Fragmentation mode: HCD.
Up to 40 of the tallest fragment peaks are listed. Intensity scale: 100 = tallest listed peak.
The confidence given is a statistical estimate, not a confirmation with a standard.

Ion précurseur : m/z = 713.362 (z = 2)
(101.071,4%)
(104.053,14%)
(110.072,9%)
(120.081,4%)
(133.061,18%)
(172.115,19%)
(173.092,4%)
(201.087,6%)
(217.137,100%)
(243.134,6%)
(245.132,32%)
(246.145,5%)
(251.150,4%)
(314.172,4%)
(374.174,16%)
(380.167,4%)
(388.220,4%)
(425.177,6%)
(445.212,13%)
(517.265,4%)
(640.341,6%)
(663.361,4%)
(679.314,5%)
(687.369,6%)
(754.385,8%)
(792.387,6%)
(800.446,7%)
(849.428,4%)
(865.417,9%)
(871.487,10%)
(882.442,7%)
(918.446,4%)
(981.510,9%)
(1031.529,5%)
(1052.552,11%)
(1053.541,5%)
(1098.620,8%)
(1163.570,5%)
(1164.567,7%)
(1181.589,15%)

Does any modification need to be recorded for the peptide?
No reportable modification.

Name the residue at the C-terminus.
Asparagine, symbol N.

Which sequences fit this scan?
* MIEAVQNHIGSLN, 99%

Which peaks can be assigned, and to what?
133.061: y1
246.145: y2
640.341: y6
754.385: y7
882.442: y8
981.510: y9
1052.552: y10
1181.589: y11
245.132: b2
374.174: b3
445.212: b4
865.417: y8-NH3
1164.567: y11-NH3
217.137: a2
173.092: internal EA-CO
201.087: internal EA
243.134: internal IE
251.150: internal HI
314.172: internal IEA
380.167: internal QNH
101.071: Imm-Q
104.053: Imm-M
110.072: Imm-H

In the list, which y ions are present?
y1, y2, y6, y7, y8, y9, y10 and y11.

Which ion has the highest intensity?
Ion: a2. m/z: 217.137. Corresponds to the first 2 residues (MI), charge 1+, minus CO.

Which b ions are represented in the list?
b2, b3 and b4.

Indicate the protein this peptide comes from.
Thioredoxin reductase 1, cytoplasmic (TXNRD1, Q16881), residues 251 to 263.